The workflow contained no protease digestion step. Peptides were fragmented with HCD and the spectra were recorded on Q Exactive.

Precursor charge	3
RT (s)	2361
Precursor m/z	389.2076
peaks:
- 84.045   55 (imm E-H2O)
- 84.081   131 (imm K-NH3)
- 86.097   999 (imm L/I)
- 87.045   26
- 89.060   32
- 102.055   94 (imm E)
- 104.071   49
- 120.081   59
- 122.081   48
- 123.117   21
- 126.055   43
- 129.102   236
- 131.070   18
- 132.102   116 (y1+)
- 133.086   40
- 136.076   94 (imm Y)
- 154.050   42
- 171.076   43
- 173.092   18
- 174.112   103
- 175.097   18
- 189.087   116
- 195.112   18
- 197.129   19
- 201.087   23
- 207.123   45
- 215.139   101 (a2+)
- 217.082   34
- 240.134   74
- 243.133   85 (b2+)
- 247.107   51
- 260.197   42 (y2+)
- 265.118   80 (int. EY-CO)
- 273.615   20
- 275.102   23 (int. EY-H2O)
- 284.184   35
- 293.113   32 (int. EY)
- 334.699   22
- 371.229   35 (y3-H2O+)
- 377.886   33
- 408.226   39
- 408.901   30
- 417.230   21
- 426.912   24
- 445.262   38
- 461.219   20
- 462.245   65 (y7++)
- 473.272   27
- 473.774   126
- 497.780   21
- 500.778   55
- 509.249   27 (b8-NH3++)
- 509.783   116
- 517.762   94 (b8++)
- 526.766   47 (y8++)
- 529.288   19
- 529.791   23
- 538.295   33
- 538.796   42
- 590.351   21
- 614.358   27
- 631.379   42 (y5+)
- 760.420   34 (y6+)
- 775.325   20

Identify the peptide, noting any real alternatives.
IEYENKEKL 99%

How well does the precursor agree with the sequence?
m/z calculated: 389.2082. Resulting error: -1.4 ppm.